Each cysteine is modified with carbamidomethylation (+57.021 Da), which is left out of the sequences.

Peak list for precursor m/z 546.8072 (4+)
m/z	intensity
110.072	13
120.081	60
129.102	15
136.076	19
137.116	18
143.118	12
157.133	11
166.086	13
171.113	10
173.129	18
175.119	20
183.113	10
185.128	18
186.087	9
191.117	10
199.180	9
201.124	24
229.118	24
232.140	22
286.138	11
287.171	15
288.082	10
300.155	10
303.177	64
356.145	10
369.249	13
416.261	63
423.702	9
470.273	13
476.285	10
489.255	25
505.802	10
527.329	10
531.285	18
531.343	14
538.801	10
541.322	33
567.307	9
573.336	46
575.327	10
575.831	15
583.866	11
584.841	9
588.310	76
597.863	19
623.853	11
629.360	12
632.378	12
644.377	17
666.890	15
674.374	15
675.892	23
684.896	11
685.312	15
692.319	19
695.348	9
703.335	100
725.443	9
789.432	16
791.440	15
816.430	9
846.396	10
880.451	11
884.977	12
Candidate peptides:
1. RAIEKLAVEALSSLDGDLAGR (99%)
PTMs: none | Molecular formula: C93H162N28O32 | Calculated monoisotopic mass: 2183.1910 Da | Mass error: +4.0 ppm | Explained intensity: 54% | Bonds covered: 12 of 20 | Protein: Creatine kinase B-type (CKB, P12277) | Residues: 152-172
Annotation:
110.072	13	?
120.081	60	?
129.102	15	?
136.076	19	?
137.116	18	?
143.118	12	internal AV-CO
157.133	11	internal AI-CO
166.086	13	?
171.113	10	internal AV
173.129	18	internal LS-CO
175.119	20	y1
183.113	10	internal LS-H2O
185.128	18	internal AI
186.087	9	?
191.117	10	?
199.180	9	?
201.124	24	internal LS
229.118	24	internal VE
232.140	22	y2
286.138	11	internal LDG
287.171	15	?
288.082	10	internal DGD
300.155	10	internal AVE
303.177	64	y3
356.145	10	?
369.249	13	?
416.261	63	y4
423.702	9	?
470.273	13	b4
476.285	10	?
489.255	25	?
505.802	10	b9²⁺
527.329	10	?
531.285	18	y5
531.343	14	?
538.801	10	?
541.322	33	b10²⁺
567.307	9	?
573.336	46	?
575.327	10	?
575.831	15	?
583.866	11	?
584.841	9	?
588.310	76	y6
597.863	19	b11²⁺
623.853	11	?
629.360	12	?
632.378	12	b12-H2O²⁺
644.377	17	?
666.890	15	?
674.374	15	?
675.892	23	b13-H2O²⁺
684.896	11	b13²⁺
685.312	15	?
692.319	19	?
695.348	9	?
703.335	100	y7
725.443	9	?
789.432	16	?
791.440	15	?
816.430	9	?
846.396	10	?
880.451	11	?
884.977	12	b17²⁺

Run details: The analysed material came from Homo sapiens. Recorded for this sample: material: prostate tissue, FFPE radical prostatectomy; extract: whole cell protein extract, FASP digest; method: super-SILAC spike-in, SAX fractionation, Q Exactive. The proteins were cleaved with trypsin. Precursors were fragmented using HCD.